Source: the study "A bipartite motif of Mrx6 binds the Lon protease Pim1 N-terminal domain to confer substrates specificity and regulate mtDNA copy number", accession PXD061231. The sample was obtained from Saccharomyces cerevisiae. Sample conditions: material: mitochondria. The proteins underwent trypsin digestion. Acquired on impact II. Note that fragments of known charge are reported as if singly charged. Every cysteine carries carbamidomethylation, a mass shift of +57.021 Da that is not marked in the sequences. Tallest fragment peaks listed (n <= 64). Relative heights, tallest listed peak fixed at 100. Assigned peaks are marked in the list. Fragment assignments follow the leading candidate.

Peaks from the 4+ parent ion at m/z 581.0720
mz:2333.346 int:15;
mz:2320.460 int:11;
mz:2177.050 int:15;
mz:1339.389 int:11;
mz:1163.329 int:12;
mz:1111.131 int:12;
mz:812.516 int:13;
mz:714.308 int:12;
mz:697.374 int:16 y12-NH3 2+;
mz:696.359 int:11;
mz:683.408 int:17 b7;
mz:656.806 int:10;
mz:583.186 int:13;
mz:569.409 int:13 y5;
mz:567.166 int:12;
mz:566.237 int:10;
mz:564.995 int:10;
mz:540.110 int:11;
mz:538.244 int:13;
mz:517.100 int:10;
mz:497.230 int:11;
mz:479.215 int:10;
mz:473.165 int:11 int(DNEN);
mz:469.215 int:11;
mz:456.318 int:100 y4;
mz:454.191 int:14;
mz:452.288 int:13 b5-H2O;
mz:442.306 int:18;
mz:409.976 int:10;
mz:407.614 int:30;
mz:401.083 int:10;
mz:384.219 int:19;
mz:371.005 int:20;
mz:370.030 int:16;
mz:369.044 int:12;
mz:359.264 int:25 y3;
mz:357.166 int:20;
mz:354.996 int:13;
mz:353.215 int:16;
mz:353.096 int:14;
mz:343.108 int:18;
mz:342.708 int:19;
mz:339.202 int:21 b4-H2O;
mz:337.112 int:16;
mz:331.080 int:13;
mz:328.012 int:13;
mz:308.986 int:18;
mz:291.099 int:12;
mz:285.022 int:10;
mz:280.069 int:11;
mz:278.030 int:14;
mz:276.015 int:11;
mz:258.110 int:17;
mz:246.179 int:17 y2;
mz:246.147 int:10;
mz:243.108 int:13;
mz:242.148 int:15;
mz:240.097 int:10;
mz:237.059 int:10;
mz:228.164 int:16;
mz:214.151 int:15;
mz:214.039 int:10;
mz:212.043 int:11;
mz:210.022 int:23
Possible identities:
1. VGLSIVNVEQIDNENQIPLVK | 90%
Elemental formula: C102H173N27O34
Monoisotopic mass: 2320.2638 Da
Bond coverage: 5 of 20
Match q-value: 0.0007
Species: Saccharomyces cerevisiae